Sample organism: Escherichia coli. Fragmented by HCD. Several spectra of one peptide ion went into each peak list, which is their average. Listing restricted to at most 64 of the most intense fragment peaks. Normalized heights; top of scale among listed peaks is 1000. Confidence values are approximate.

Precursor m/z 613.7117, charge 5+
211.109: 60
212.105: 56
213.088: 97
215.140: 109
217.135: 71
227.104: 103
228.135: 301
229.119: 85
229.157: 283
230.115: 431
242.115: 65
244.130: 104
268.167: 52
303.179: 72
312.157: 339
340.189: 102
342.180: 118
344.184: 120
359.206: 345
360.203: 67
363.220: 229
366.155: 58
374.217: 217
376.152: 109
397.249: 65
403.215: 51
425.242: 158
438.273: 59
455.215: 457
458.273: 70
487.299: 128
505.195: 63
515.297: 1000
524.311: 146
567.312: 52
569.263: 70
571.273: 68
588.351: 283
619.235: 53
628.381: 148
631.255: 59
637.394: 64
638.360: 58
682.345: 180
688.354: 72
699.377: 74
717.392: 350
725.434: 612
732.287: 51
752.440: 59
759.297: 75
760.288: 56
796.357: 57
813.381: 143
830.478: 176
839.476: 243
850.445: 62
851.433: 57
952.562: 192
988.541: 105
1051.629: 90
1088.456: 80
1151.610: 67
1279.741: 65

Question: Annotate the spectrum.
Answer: 359.206 [y3 +PSR], 458.273 [y4 +V], 515.297 [y5 +G], 628.381 [y6 +L], 725.434 [y7 +P], 363.220 [y7++], 839.476 [y8 +N], 952.562 [y9 +L], 1051.629 [y10 +V], 1279.741 [y12 +DI], 228.135 [b2 +IN], 438.273 [b4 +PI], 567.312 [b5 +E], 682.345 [b6 +D], 813.381 [b7 +M], 342.180 [y3-NH3], 211.109 [b2-NH3], 796.357 [b7-NH3], 212.105 [internal NP], 229.119 [internal DI], 268.167 [internal PLG], 312.157 [internal PVD], 340.189 [internal PIE], 376.152 [internal PYD], 425.242 [internal PVDI], 455.215 [internal PIED], 505.195 [internal PYDE], 524.311 [internal PVDIV], 619.235 [internal PYDEN], 637.394 [internal PVDIVL], 360.203 [y3 13C]

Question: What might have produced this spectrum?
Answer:
1. INPIEDMPYDENGTPVDIVLNPLGVPSR (0.99)

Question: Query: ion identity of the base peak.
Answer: m/z 515.297 is assigned as y5, that is, the last 5 residues (GVPSR), charge 1+.

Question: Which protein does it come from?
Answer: DNA-directed RNA polymerase subunit beta (rpoB, P0A8V2), residues 1079 to 1106.

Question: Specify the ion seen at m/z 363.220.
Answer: That's y7++ at m/z 363.220, in other words the last 7 residues (PLGVPSR), charge 2+.

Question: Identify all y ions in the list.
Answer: y3, y4, y5, y6, y7, y8, y9, y10 and y12.